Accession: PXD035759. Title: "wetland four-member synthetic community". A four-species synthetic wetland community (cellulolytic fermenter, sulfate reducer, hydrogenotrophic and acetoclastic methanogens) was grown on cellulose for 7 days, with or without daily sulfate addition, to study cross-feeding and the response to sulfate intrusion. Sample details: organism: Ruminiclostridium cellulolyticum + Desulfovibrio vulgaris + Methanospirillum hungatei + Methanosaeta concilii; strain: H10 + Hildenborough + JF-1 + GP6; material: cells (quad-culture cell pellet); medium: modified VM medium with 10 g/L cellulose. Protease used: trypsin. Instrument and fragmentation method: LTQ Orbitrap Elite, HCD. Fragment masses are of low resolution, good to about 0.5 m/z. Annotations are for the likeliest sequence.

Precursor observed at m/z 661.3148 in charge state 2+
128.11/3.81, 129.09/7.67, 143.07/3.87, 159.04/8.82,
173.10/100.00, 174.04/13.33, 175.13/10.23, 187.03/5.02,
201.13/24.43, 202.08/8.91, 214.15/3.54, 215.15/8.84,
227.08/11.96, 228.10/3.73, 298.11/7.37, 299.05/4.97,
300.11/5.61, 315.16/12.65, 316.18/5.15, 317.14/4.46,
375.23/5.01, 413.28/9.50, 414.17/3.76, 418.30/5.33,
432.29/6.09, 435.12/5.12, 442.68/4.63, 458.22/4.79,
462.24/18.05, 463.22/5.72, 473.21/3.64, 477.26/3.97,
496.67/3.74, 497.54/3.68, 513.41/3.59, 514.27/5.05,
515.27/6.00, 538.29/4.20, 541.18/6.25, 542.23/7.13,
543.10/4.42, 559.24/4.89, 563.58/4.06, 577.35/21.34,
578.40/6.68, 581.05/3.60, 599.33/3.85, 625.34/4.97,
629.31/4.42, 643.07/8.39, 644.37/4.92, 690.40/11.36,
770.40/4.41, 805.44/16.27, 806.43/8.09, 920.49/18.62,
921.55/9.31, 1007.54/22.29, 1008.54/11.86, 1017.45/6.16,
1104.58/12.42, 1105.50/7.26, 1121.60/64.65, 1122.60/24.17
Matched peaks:
175.13,y(1) +R
375.23,y(3) +TV
462.24,y(4) +S
577.35,y(5) +D
690.40,y(6) +I
805.44,y(7) +D
920.49,y(8) +D
1007.54,y(9) +S
1121.60,y(10) +N
201.13,b(2) +TV
315.16,b(3) +N
559.24,y(5)-H2O
1104.58,y(10)-NH3
298.11,b(3)-NH3
173.10,a(2)
463.22,y(4) iso1
578.40,y(5) iso1
806.43,y(7) iso1
921.55,y(8) iso1
1008.54,y(9) iso1
1105.50,y(10)-NH3 iso1
1122.60,y(10) iso1
Peptide candidates:
1. TVNSDDIDSTVR - almost certain, 99%
Modified residues: none; Molecular formula: C52H88N16O24; Precursor mass error: -0.5 ppm; Cleavages seen: 9 of 11